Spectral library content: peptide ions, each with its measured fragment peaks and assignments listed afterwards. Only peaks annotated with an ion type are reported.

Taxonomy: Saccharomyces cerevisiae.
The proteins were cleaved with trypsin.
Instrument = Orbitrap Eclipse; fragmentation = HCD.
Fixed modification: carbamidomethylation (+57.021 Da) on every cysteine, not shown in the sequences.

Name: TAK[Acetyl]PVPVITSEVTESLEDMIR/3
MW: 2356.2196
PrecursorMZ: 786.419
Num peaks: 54
169.134 8 int(PV-28)
171.077 4 int(TS-18)
173.092 4 b2
175.119 24 y1
183.113 3 int(VT-18)
189.087 3 int(TS)
197.129 17 int(PV)
201.124 5 int(VT)
217.083 7 int(SE)
231.098 5 int(TE)
242.151 5 int(AK[Acetyl])
288.204 8 y2
300.120 13 int(TSE-18)
310.214 9 int(PVI)
316.151 4 int(SEV)
318.131 9 int(TSE)
318.690 10 b6(2+)
325.188 4 b3-18
343.198 50 b3
367.234 8 int(K[Acetyl]PV)
368.224 5 b7(2+)
393.250 16 int(PVPV)
411.261 7 int(PVIT)
417.198 3 int(TSEV)
419.244 20 y3
424.766 22 b8(2+)
466.285 12 b9-18(2+)
475.290 13 b9(2+)
506.338 4 int(PVPVI)
509.801 7 b10-18(2+)
534.271 21 y4
539.319 37 b5
574.323 6 b11-18(2+)
607.382 8 int(PVPVIT)
627.336 6 int(PVITSE)
636.375 4 b6
663.314 34 y5
735.440 62 b7
776.398 30 y6
845.422 4 y7-18
848.524 25 b8
863.429 68 y7
949.569 7 b9
974.457 5 y8-18
992.471 40 y8
1093.520 100 y9
1165.649 4 b11
1166.646 5 b11 M+1
1192.588 39 y10
1303.621 4 y11-18
1321.633 14 y11
1408.665 16 y12
1509.716 16 y13
1818.908 4 y16
Estimated confidence: 90%
Could also be: [Acetyl]-TAKPVPVITSEVTESLEDMIR (confidence 10%)

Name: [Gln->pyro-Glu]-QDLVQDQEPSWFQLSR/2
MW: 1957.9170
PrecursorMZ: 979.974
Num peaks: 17
159.092 9 immonium W
175.119 48 y1
262.152 11 y2
340.152 11 b3
375.236 8 y3
411.225 13 a4
439.219 14 b4
503.297 13 y4
650.363 18 y5
915.440 11 y15-18(2+)
939.403 7 b8
1020.526 100 y8
1149.572 20 y9
1260.597 7 y10-17
1277.624 18 y10
1392.655 21 y11
1520.712 13 y12
Estimated confidence: 99%

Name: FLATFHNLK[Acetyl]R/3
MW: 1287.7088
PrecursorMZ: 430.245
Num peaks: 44
120.081 100 immonium F
126.091 11 immonium K(ac)-17
145.097 3 int(AT-28)
157.134 3 int(LA-28)
158.093 2 y1-17
173.093 3 int(AT)
175.119 14 y1
185.129 4 int(LA)
228.135 1 int(NL)
233.166 26 a2
252.110 3 int(HN)
257.140 3 int(FH-28)
261.161 4 b2
268.167 2 int(LAT-18)
285.136 6 int(FH)
286.178 2 int(LAT)
328.199 3 y2-17
345.225 5 y2
346.697 2 y5-17(2+)
355.210 38 y5(2+)
365.194 1 int(HNL)
368.174 1 int(TFH-18)
386.184 2 int(TFH)
398.241 2 int(NLK[Acetyl])
399.179 1 int(FHN)
420.233 1 y6-17(2+)
457.221 2 int(ATFH)
458.310 10 y3
470.263 3 y7-18(2+)
479.268 8 y7(2+)
505.781 3 y8-18(2+)
514.787 15 y8(2+)
535.299 2 int(HNLK[Acetyl])
555.327 4 y4-17
562.325 1 y9-18(2+)
571.328 3 y9(2+)
571.831 3 y9(2+) M+1
572.353 42 y4
692.386 2 y5-17
709.412 34 y5
839.453 1 y6-17
856.480 16 y6
957.526 5 y7
1028.563 1 y8
Estimated confidence: 99%